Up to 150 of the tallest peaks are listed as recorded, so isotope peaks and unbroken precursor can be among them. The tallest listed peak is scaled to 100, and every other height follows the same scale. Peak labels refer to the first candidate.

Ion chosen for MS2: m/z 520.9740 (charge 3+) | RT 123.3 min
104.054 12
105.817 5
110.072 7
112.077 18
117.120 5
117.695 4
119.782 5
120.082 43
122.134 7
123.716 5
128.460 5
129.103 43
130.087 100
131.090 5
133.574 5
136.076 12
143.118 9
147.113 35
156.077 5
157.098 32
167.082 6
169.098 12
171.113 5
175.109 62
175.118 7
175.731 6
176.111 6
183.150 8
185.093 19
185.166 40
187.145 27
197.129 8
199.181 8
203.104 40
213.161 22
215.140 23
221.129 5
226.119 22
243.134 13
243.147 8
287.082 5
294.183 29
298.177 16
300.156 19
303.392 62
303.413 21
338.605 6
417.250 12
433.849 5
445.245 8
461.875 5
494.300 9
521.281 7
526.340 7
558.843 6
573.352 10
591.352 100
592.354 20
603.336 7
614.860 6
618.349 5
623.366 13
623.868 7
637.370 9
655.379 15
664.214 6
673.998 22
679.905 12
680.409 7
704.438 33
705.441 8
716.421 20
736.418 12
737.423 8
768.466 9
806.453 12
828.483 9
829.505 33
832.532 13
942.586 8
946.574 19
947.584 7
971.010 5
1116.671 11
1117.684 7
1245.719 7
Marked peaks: 120.082 (imm F), 129.103 (y1-H2O), 130.087 (y1-NH3), 131.090 (y1-NH3 13C), 143.118 (internal GL-CO), 147.113 (y1), 171.113 (internal GL), 175.109 (a2), 176.111 (a2 13C), 185.093 (b2-H2O), 187.145 (internal TI-CO), 197.129 (internal TI-H2O), 203.104 (b2), 215.140 (internal TI), 243.134 (internal IE), 243.147 (internal NK), 294.183 (y2), 298.177 (b3-H2O), 300.156 (internal IEG), 445.245 (internal PSLF), 494.300 (y4), 558.843 (y10^2), 591.352 (y5), 592.354 (y5 13C), 623.366 (y11^2), 623.868 (y11^2 13C), 679.905 (y12^2), 680.409 (y12^2 13C), 704.438 (y6), 705.441 (y6 13C), 832.532 (y7), 946.574 (y8), 947.584 (y8 13C), 1116.671 (y10), 1117.684 (y10 13C), 1245.719 (y11)
Best match: TTIEGLNKLPSLFK (confidence 0.99)
Intensity explained: 58%; Cleavages seen: 10 of 13; From protein: HL08109p (Acaa, Q9VL70); Position in protein: 229-242

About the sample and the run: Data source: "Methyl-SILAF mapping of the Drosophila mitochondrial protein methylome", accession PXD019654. Biological source: Drosophila melanogaster. Proteolytic enzyme: trypsin. The fragments were produced by HCD.